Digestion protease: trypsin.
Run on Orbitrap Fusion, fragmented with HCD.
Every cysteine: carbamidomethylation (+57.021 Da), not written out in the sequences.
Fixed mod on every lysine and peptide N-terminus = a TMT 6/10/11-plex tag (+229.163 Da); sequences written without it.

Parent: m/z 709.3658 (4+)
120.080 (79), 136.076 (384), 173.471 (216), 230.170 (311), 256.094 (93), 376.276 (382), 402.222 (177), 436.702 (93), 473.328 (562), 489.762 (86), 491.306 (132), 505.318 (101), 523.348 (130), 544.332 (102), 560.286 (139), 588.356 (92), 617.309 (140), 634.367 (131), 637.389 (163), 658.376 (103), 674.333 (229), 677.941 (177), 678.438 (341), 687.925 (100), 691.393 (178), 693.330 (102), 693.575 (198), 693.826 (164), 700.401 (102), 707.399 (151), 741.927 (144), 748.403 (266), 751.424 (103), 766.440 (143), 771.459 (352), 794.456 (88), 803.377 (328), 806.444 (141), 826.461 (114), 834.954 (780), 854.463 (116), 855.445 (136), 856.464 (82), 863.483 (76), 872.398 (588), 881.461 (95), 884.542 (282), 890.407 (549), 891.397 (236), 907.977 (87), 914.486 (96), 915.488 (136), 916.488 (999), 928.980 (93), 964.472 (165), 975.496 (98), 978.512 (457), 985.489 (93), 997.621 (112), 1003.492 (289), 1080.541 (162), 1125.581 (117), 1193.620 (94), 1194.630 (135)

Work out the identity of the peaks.
ion	m/z
y11^2	916.488
y10^2	834.954
b8-H2O	872.398
b8	890.407
y6	978.512
immonium Y	136.076
y1	376.276
b7	803.377
cleaved tag	230.170
b9	1003.492
b6	674.333
b2	402.222
y3	637.389
int(YGEK)	707.399
y8^2	741.927
y4	766.440
y9^2	806.444
b5	617.309
b4	560.286
b13^2	855.445
y2	523.348
y7	1125.581
int(GEK)	544.332
a9	975.496
y5	881.461
b14^2	928.980
b9-H2O	985.489
y11-NH3^2	907.977
y6^2	489.762
immonium F	120.080

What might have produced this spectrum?
GN[+0.9840]GTGGESIYGEKFPDENFK (98%)